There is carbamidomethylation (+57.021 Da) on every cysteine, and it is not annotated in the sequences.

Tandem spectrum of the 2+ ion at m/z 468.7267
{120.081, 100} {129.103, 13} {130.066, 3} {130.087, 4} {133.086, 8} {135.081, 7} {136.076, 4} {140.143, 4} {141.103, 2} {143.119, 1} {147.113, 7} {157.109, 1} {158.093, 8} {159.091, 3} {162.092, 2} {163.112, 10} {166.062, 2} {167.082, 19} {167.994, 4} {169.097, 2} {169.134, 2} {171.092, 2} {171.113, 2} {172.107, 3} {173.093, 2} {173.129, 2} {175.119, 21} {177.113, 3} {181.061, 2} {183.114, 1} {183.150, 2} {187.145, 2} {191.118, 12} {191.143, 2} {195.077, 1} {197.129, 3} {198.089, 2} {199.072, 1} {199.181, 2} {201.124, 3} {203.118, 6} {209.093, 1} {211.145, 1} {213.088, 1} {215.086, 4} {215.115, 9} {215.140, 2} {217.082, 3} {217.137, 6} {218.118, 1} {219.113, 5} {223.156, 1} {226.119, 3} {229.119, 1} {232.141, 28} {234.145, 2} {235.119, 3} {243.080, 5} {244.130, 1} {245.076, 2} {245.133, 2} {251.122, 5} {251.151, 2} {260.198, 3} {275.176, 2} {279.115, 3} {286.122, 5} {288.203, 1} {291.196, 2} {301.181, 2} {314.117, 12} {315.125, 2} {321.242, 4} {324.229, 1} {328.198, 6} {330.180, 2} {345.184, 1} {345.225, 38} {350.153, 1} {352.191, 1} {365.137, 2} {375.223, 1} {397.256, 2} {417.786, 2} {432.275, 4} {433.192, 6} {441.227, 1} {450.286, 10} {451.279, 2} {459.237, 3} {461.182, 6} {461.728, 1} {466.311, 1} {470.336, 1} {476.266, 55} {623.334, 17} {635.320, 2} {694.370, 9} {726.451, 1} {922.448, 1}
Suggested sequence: [-17.0265]-QMAFMLGR (confidence 0.99)
Elemental formula: C41H65N11O10S2 | Calculated mass: 935.4357 Da | Precursor mass error: +3.3 ppm | Matched intensity: 64% | Cleavages seen: 6 of 7
Annotated peaks: imm(F) 120.08 | int(LG-28) 143.12 | y1-18 157.11 | y1-17 158.09 | int(LG) 171.11 | y1 175.12 | int(AF-28) 191.12 | a2 215.09 | y2-17 215.12 | int(ML-28) 217.14 | int(AF) 219.11 | y2 232.14 | b2 243.08 | int(ML) 245.13 | int(FM-28) 251.12 | int(FM) 279.12 | a3 286.12 | b3 314.12 | y3-17 328.20 | y3 345.23 | int(MAF) 350.15 | a4 433.19 | y4-17 459.24 | b4 461.18 | y4 476.27 | y5 623.33 | y6 694.37

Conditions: Species: Homo sapiens. Recorded for this sample: strain: Panc-1; material: pancreatic ductal adenocarcinoma cells; treatment: pull-down with bait Flag-PAI-1; extract: anti-Flag immunoprecipitate. Enzyme: trypsin. Which instrument and fragmentation? Q Exactive Plus and HCD.